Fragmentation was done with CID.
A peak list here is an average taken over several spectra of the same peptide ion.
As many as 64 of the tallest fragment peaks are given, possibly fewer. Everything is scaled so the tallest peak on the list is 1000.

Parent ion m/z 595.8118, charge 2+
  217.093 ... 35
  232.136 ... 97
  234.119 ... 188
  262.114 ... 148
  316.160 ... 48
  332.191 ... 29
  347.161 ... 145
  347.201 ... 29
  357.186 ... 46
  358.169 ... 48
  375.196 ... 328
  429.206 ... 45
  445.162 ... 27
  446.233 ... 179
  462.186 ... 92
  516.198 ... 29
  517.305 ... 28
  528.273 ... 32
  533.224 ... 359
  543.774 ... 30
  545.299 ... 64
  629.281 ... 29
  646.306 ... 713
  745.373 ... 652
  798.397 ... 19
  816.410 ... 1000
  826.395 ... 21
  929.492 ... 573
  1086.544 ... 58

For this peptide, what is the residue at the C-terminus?
Arginine [R].

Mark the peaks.
232.136: y2
234.119: a2
262.114: b2
332.191: int(FLA)
347.161: y3
347.201: a3
357.186: b3-H2O
358.169: b3-NH3
375.196: b3
429.206: b4-NH3
445.162: y4-NH3
446.233: b4
462.186: y4
516.198: y5-NH3
517.305: a5
528.273: b5-NH3
533.224: y5
545.299: b5
629.281: y6-NH3
646.306: y6
745.373: y7
798.397: y8-H2O
816.410: y8
929.492: y9

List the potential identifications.
NFLAVLADN[Deamidated]GR (99%)

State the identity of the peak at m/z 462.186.
m/z 462.186 is due to y4, that is, the last 4 residues (DNGR), charge 1+.

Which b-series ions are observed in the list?
b2, b3, b4 and b5.

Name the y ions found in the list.
y2, y3, y4, y5, y6, y7, y8 and y9.

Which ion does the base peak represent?
Ion: y8. m/z: 816.410. Corresponds to the last 8 residues (AVLADNGR), charge 1+.